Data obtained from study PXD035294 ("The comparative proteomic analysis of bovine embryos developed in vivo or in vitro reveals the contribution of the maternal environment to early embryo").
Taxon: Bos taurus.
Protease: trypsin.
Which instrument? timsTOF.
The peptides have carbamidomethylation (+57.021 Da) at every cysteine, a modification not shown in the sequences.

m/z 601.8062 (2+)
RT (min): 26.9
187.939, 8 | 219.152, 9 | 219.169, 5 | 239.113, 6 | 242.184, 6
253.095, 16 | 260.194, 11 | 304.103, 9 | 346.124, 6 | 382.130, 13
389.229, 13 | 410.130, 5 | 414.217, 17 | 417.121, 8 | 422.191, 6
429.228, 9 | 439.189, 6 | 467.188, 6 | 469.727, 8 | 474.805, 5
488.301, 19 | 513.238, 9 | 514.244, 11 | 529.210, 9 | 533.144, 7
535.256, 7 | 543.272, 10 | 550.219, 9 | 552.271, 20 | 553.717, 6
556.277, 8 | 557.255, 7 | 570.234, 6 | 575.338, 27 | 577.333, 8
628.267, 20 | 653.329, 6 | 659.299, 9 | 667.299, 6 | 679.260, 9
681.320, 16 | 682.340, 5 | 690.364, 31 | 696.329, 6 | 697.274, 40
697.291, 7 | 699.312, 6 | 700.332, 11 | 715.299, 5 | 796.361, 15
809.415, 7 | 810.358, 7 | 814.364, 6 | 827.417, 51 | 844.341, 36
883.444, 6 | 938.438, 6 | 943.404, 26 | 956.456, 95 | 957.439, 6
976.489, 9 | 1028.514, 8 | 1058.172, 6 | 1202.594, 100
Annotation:
260.194: y2
389.229: y3
488.301: y4
575.338: y5
690.364: y6
827.417: y7
414.217: y7^2+
956.456: y8
552.271: y9^2+
513.238: b4
628.267: b5
715.299: b6
814.364: b7
943.404: b8
242.184: y2-18
809.415: y7-18
938.438: y8-18
469.727: y8-18^2+
543.272: y9-18^2+
697.291: b6-18
796.361: b7-18
219.152: a2
1202.594: precursor
382.130: int(EHD)
429.228: int(SVEL)
439.189: int(HDSV)
Assignment: VFEHDSVELK
How sure: 99%
PTMs: none | Monoisotopic mass: 1201.5979 Da | Backbone bonds with an ion: 8 of 9 | From protein: S-formylglutathione hydrolase (ESD, Q08E20) | Neutral mass: 1201.598 Da | Order not shown by the fragments: L9-K10